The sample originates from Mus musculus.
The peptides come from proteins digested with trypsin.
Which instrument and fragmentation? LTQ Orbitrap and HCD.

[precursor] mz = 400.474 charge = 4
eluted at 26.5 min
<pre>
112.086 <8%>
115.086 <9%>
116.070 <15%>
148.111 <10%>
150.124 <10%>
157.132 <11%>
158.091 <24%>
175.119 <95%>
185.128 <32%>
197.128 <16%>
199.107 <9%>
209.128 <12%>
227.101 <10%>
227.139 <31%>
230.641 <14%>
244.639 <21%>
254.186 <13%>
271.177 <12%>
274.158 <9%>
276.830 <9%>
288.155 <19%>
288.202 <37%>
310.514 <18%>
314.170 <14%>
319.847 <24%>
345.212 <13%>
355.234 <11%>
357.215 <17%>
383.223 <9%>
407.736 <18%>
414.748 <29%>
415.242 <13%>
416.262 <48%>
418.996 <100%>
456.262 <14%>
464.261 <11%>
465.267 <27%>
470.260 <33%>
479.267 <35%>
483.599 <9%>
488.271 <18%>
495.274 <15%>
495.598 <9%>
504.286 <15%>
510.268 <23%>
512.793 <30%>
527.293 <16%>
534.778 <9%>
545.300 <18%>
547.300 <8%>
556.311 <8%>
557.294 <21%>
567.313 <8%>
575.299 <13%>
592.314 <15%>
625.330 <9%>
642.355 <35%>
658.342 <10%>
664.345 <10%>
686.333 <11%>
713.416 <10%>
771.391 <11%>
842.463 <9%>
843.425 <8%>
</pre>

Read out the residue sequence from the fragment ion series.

A precursor at m/z 400.474 with charge 4+ means a neutral mass of 1597.867 Da.

In the y series, reading runs from the C-terminus and begins at water plus a proton (19.018):
y1 175.119: +156.101 = R
y2 288.202: +113.083 = L/I
y3 416.262: +128.060 = Q
y4 545.300: +129.038 = E
y5 642.355: +97.055 = P
y6 771.391: +129.036 = E
Final y -> MH+: 827.48 = an unassigned stretch

b ladder as read from the N-terminus, with a proton (1.007) as the base:
b1 116.070: +115.063 = S with the terminal +28.03
b? 488.271: +372.201 = an unassigned stretch
b? 575.299: +87.028 = S

Between the cleavages of b 575.299 and y 771.391, by the precursor mass: 253.19 = an unassigned stretch

From these steps alone: [+28.0313]-S[372.201 Da]S[253.19 Da]EPEQLR. I and L are not distinguished.

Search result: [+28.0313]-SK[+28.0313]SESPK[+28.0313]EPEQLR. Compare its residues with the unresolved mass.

The gap of 372.201 is K[+28.0313]SE, calculated 372.201.
The gap of 253.19 is PK[+28.0313], calculated 253.179.
Peptide mass: 1597.868 Da (calculated).

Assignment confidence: strong, 90%
Identified fragments: 175.119: y1; 288.202: y2; 416.262: y3; 545.300: y4; 642.355: y5; 771.391: y6; 464.261: y7(2+); 512.793: y8(2+); 556.311: y9(2+); 664.345: y11(2+); 495.274: y12(3+); 116.070: b1; 488.271: b4; 244.639: b4(2+); 575.299: b5; 288.155: b5(2+); 414.748: b7(2+); 276.830: b7(3+); 479.267: b8(2+); 319.847: b8(3+); 592.314: b10(2+); 158.091: y1-17; 271.177: y2-17; 527.293: y4-18; 625.330: y5-17; 504.286: y8-17(2+); 547.300: y9-18(2+); 254.186: b2-18; 470.260: b4-18; 557.294: b5-18; 199.107: internal-EP-28; 227.101: internal-EP; 112.086: immonium R-17